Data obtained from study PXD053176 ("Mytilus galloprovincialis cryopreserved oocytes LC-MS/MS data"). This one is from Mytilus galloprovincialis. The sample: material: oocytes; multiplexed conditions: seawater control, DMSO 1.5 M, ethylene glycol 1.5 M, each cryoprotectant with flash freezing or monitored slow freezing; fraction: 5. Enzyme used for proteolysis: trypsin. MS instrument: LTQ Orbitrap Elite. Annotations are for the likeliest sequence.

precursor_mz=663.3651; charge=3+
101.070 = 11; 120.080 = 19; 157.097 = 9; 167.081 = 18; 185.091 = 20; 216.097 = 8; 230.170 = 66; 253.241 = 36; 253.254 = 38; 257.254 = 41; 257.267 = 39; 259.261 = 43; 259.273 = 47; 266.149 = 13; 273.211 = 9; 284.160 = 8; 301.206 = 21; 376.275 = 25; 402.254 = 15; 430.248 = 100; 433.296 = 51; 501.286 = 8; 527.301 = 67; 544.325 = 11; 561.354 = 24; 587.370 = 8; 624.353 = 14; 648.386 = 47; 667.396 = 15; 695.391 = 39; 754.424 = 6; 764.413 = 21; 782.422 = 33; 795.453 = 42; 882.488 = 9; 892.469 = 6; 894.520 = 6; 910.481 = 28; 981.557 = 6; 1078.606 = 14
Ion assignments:
- 376.28: y1
- 433.30: y2
- 561.35: y3
- 648.39: y4
- 795.45: y5
- 894.52: y6
- 981.56: y7
- 1078.61: y8
- 301.21: b1
- 430.25: b2
- 527.30: b3
- 624.35: b4
- 695.39: b5
- 782.42: b6
- 910.48: b7
- 544.33: y3-NH3
- 764.41: b6-H2O
- 892.47: b7-H2O
- 273.21: a1
- 402.25: a2
- 667.40: a5
- 754.42: a6
- 882.49: a7
- 157.10: internal PS-CO
- 167.08: internal PS-H2O
- 185.09: internal PS
- 216.10: internal SQ
- 266.15: internal PPA
- 284.16: internal PSV
- 101.07: imm(Q)
- 120.08: imm(F)
- 230.17: intact tag
Match: [TMT6plex]-AEPPASQPSVFSQGK[TMT6plex], probability 0.99
Chemical formula: C83[13C]8H144N20[15N]2O27
Precursor error: -2.3 ppm
Matched intensity: 75%
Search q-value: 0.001
Protein's organism: Mytilus galloprovincialis
Observed mass: 1987.073 Da
Cleavage: one end was not made by the enzyme
Residues whose order the peaks leave open: none